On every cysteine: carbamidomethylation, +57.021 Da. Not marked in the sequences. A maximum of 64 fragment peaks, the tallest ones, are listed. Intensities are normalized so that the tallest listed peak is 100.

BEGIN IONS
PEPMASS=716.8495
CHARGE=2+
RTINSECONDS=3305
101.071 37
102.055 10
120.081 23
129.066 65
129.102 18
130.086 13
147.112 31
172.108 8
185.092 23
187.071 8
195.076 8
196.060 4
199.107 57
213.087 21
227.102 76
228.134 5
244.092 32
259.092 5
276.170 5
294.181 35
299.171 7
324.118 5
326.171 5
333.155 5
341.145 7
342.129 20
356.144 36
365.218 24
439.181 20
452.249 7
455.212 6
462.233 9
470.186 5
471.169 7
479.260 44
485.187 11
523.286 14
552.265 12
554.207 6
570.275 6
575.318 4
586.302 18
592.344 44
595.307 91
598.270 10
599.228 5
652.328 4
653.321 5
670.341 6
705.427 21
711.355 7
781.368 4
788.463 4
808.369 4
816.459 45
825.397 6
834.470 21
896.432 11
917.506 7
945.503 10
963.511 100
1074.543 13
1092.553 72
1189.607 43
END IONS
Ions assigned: 147.112 y1 +K | 294.181 y2 +F | 365.218 y3 +A | 479.260 y4 +N | 592.344 y5 +L | 705.427 y6 +I | 834.470 y7 +T[Formyl] | 963.511 y8 +E | 1092.553 y9 +E | 1189.607 y10 +P | 595.307 y10++ | 129.066 b2 +GA | 244.092 b3 +D | 341.145 b4 +P | 470.186 b5 +E | 599.228 b6 +E | 129.102 y1-H2O | 130.086 y1-NH3 | 276.170 y2-H2O | 462.233 y4-NH3 | 575.318 y5-NH3 | 816.459 y7-H2O | 945.503 y8-H2O | 1074.543 y9-H2O | 586.302 y10-H2O++ | 101.071 a2 | 185.092 internal DP-CO | 187.071 internal AD | 199.107 internal PE-CO | 213.087 internal DP | 227.102 internal PE | 228.134 internal LN | 259.092 internal EE | 299.171 internal LNA | 324.118 internal DPE-H2O | 333.155 internal NAF | 342.129 internal DPE | 356.144 internal PEE | 471.169 internal DPEE | 485.187 internal PEET[Formyl] | 598.270 internal PEET[Formyl]I | 711.355 internal PEET[Formyl]IL | 102.055 immonium E | 120.081 immonium F
Peptide: GADPEET[Formyl]ILNAFK
Estimated probability: 0.90
Calculated mass: 1431.6882 Da
Mass error: -2.6 ppm
Cleavages seen: 11 of 12
Organism: Homo sapiens
Precursor neutral mass: 1431.684 Da
Order not fixed by the main ion series: G1-A2

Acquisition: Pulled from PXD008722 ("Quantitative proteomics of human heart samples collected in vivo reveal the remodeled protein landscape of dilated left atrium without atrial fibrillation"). The sample was sourced from Homo sapiens. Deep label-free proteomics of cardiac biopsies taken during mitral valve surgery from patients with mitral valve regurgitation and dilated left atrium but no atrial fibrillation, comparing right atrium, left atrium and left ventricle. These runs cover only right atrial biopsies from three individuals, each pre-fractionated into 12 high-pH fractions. Digestion enzyme: trypsin. Note that the data were acquired on Q Exactive with HCD fragmentation.